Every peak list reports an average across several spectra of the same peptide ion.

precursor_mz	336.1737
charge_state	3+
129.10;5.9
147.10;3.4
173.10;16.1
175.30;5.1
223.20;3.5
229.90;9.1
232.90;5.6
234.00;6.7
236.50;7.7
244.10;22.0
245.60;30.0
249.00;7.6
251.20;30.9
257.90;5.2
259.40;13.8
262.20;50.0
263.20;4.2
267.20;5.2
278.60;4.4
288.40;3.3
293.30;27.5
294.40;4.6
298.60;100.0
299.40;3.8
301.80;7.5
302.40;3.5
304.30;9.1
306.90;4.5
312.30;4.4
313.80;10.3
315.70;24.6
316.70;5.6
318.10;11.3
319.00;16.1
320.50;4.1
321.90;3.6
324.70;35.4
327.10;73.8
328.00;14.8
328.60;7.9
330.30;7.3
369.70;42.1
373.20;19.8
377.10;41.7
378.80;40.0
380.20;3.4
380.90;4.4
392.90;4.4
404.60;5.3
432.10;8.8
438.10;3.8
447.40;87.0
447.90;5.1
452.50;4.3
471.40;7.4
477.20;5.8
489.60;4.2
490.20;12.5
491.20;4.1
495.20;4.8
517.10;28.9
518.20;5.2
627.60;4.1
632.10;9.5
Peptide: LHEHIDSR (prob. 99%)
Chemical formula: C42H67N15O14; Bonds covered: 6 of 7; From protein: Exu regulon transcriptional regulator (exuR, P0ACL2)
Fragment annotation:
* 173.10 = b4+++
* 244.10 = y2-H2O+
* 245.60 = y4++
* 251.20 = b2+
* 259.40 = b4++
* 262.20 = y2+
* 298.60 = y7+++
* 315.70 = b5++
* 373.20 = b6++
* 377.10 = y3+
* 378.80 = y6++
* 380.20 = b3+
* 447.40 = y7++
* 490.20 = y4+
* 491.20 = y4+ 13C
* 517.10 = b4+
* 518.20 = b4+ 13C

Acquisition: Source organism: Escherichia coli. Fragmentation by CID. Fragment masses are of low resolution, good to about 0.5 m/z.